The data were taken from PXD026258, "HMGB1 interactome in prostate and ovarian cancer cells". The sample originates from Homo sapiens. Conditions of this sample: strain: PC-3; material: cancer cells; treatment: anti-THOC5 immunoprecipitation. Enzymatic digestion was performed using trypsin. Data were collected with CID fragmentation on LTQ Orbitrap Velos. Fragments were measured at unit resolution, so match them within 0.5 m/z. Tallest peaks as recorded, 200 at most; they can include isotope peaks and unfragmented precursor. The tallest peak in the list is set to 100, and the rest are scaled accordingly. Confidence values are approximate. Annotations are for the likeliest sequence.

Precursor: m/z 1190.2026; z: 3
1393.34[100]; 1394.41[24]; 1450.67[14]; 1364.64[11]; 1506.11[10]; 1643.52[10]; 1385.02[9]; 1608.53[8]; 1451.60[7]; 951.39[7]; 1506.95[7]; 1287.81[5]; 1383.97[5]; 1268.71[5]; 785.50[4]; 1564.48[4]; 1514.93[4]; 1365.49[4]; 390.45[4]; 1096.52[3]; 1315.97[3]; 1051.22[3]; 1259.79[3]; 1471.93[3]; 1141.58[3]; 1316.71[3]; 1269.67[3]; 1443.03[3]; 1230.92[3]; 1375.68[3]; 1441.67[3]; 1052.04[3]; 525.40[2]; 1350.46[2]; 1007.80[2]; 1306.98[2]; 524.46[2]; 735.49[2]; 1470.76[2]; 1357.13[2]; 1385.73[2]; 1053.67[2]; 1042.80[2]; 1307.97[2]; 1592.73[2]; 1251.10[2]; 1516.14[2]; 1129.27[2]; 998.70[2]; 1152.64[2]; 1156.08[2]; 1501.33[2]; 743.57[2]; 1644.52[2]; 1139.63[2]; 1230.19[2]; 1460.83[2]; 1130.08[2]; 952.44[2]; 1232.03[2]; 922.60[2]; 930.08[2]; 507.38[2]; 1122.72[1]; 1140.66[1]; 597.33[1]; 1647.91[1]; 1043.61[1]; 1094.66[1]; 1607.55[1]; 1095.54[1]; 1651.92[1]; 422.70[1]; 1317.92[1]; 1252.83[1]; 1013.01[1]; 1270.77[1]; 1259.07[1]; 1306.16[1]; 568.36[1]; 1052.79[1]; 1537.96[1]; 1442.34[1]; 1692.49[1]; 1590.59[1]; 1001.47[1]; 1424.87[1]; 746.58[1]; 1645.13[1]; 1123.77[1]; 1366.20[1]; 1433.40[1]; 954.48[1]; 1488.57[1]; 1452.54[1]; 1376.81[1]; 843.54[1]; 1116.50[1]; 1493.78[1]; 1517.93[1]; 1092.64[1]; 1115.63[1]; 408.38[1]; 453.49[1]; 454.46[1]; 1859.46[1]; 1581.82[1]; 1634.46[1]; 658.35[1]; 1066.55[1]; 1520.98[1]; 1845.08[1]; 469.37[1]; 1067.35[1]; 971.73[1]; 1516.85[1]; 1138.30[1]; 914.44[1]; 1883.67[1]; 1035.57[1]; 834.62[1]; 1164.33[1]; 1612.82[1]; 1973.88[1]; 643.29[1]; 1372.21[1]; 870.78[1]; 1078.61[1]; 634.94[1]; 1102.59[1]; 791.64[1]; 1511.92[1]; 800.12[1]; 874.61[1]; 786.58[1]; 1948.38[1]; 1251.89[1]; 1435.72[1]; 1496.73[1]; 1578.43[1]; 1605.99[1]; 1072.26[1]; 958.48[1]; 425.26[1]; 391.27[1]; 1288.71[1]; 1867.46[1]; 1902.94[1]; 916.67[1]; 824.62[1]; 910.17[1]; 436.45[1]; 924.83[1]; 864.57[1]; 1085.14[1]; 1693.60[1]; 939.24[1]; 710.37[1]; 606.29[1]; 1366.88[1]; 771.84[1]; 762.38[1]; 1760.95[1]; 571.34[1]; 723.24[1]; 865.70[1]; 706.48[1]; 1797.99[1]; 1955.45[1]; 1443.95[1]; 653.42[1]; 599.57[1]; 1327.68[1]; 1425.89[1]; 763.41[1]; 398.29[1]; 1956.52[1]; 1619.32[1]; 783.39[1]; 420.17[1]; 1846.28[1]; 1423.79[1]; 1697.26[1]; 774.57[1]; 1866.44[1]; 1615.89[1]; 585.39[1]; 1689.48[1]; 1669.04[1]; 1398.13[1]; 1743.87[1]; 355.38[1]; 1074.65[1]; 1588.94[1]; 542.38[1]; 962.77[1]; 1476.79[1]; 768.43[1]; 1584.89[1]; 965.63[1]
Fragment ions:
* 390.45 = y3+
* 391.27 = y3+ 13C
* 524.46 = b6-H2O+
* 525.40 = b6-NH3+
* 735.49 = y6+
* 785.50 = b8+
* 786.58 = b8+ 13C
* 951.39 = y18++
* 1007.80 = y19++
* 1051.22 = y20++
* 1053.67 = b12+
* 1268.71 = y11+
* 1269.67 = y11+ 13C
* 1315.97 = y27++
* 1470.76 = y13+
* 1506.11 = y31-NH3++
What it could be:
1. NAVASVQN(+0.98)GPGGGPSSSSIGSASKSDESSTEETDKSR (prob. 0.40)
Precursor neutral mass: 3567.586 Da